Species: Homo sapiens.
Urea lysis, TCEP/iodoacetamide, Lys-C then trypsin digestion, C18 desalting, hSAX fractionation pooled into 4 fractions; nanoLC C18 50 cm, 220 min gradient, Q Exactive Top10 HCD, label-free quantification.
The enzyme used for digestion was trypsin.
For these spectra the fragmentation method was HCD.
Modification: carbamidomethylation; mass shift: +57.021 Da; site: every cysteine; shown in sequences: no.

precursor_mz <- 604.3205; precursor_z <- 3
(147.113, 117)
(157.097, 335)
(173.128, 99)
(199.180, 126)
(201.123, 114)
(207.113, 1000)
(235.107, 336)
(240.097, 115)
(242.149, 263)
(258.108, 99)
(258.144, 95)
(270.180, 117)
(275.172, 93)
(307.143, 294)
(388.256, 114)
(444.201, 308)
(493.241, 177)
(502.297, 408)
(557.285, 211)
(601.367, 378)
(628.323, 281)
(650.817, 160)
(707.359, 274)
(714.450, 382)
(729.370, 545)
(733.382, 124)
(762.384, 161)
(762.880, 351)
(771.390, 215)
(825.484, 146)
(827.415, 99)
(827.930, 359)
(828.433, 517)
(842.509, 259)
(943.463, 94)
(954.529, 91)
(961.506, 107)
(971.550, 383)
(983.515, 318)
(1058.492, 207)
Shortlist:
  (+43.01)-ILQINKDDVTALHCK (99%)
Theoretical neutral mass: 1809.9407 Da
Precursor mass error: -0.6 ppm
Bond coverage: 13 of 14
Species: Homo sapiens
Observed mass: 1809.940 Da
Order not shown by the fragments: N5-K6
Assignments:
(147.113, 117) = y1
(157.097, 335) = b1
(173.128, 99) = internal-VT-CO
(199.180, 126) = ?
(201.123, 114) = internal-VT
(207.113, 1000) = ?
(235.107, 336) = ?
(240.097, 115) = ?
(242.149, 263) = internal-LQ
(258.108, 99) = ?
(258.144, 95) = ?
(270.180, 117) = b2
(275.172, 93) = ?
(307.143, 294) = y2
(388.256, 114) = ?
(444.201, 308) = y3
(493.241, 177) = ?
(502.297, 408) = ?
(557.285, 211) = y4
(601.367, 378) = ?
(628.323, 281) = y5
(650.817, 160) = y11^2+
(707.359, 274) = y12^2+
(714.450, 382) = ?
(729.370, 545) = y6
(733.382, 124) = ?
(762.384, 161) = y13-H2O^2+
(762.880, 351) = y13-NH3^2+
(771.390, 215) = y13^2+
(825.484, 146) = ?
(827.415, 99) = ?
(827.930, 359) = y14^2+
(828.433, 517) = y7
(842.509, 259) = ?
(943.463, 94) = y8
(954.529, 91) = ?
(961.506, 107) = ?
(971.550, 383) = ?
(983.515, 318) = b8
(1058.492, 207) = y9